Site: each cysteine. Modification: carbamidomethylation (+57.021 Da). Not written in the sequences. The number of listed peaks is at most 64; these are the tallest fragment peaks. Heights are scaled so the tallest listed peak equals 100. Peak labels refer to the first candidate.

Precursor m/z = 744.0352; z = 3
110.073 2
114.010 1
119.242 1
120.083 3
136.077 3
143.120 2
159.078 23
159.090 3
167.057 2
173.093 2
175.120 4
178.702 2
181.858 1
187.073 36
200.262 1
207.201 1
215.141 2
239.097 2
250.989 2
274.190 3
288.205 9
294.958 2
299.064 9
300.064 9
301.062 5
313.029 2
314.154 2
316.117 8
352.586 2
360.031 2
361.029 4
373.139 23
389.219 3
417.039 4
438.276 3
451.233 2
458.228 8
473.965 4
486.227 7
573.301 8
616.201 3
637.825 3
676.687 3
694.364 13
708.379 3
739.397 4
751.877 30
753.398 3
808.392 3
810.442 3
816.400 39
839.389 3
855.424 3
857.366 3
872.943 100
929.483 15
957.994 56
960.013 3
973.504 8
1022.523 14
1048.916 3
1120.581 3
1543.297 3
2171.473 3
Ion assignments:
110.073	imm. H
136.077	imm. Y
159.078	a2
175.120	y1
187.073	b2
288.205	y2
316.117	b3
373.139	b4
458.228	a5
486.227	b5
573.301	y10^2+
637.825	y11^2+
694.364	y12^2+
739.397	y7
751.877	y13^2+
816.400	y14^2+
872.943	y15^2+
929.483	y16^2+
957.994	y17^2+
1022.523	y18^2+
Proposed peptides:
- DAEGILEDLQ(+0.98)SYRGAGHEIR (0.99)
Molecular formula: C94H148N28O35 | Matched intensity: 76% | Bonds covered: 12 of 19 | Precursor neutral mass: 2229.084 Da | Stretches of unproven order: D1-A2, S11-R13, G14-E18

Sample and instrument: Sample: Homo sapiens. Enzyme: trypsin. Fragmentation mode: HCD.